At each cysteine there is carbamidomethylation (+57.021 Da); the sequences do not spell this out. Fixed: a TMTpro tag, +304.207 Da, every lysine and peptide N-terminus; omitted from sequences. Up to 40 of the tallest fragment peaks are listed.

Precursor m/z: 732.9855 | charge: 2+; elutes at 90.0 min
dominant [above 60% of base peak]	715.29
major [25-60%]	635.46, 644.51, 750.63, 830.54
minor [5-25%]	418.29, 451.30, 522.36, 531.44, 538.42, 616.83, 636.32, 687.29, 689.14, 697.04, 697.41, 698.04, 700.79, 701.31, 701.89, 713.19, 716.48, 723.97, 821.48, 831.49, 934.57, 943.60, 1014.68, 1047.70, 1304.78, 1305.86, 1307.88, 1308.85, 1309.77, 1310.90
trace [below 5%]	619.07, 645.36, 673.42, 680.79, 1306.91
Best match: LLALEGLK
Match probability: 70%
Other possibilities: LLLAEGLK - 15%
The order of two neighbouring residues is in doubt.
Assignments under the best match: 418.29 b1, 451.30 y1, 531.44 b2, 697.41 b4-H2O, 723.97 precursor-H2O++, 750.63 y4, 934.57 y6, 1014.68 b7, 1047.70 y7

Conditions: In terms of species, the sample is from Streptomyces formicae. The digesting enzyme was trypsin. Instrument: Orbitrap Eclipse; fragmentation: CID. Fragment m/z values are accurate only to about 0.5.